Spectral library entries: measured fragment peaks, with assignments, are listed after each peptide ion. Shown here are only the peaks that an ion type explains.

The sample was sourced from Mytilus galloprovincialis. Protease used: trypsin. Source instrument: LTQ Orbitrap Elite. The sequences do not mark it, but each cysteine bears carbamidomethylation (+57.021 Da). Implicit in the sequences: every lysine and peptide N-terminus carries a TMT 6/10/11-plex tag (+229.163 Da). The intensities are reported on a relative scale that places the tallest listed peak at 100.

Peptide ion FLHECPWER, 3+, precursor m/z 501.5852
-----
102.0545  5% <imm E>
110.0710  100% <imm H>
120.0801  2% <imm F>
133.0429  3% <imm C(cam)>
159.0912  3% <imm W>
175.1186  19% <y1>
230.1696  22% <whole tag>
256.1442  8% <PW-CO internal>
284.1393  8% <PW internal>
287.1343  3% <y2-NH3>
304.1616  5% <y2>
349.2434  7% <a1>
377.2379  34% <b1>
413.1806  3% <PWE internal>
462.3264  8% <a2>
490.2412  11% <y3>
490.3220  60% <b2>
570.2661  11% <y4-NH3>
587.2910  37% <y4>
599.3842  9% <a3>
627.3805  16% <b3>
747.3230  22% <y5>
876.3680  14% <y6>
-----
Reliability: 0.99

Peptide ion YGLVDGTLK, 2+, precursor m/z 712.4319
-----
136.0757  9% <imm Y>
230.1702  100% <whole tag>
365.2398  13% <a1>
376.2767  24% <y1>
393.2338  6% <b1>
450.2560  18% <b2>
489.3598  7% <y2>
535.3423  9% <a3>
563.3397  28% <b3>
590.4053  5% <y3>
647.4290  37% <y4>
662.4042  14% <b4>
762.4551  29% <y5>
777.4344  28% <b5>
834.4570  4% <b6>
861.5189  9% <y6>
907.5073  13% <a7>
935.4951  8% <b7>
974.5987  5% <y7>
1031.6176  6% <y8>
1048.5786  8% <b8>
-----
Reliability: 0.99